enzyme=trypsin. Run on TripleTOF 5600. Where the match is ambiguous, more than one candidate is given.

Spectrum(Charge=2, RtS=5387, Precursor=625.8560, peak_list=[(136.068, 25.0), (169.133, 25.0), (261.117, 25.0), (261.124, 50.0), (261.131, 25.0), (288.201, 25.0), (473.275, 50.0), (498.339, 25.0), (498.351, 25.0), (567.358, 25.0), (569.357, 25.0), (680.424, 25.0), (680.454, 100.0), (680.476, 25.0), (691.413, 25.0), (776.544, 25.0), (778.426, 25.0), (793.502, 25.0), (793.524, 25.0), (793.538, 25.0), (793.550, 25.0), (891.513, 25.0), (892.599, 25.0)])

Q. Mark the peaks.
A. 261.124 b2; 288.201 y2; 473.275 b4; 498.339 y4; 567.358 y5-H3PO4; 680.454 y6-H3PO4; 778.426 y6; 793.524 y7-H3PO4; 891.513 y7; 892.599 y8-H3PO4

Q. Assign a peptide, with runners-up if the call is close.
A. YPVLLS[+79.9663]PLIR
Est. probability: 0.99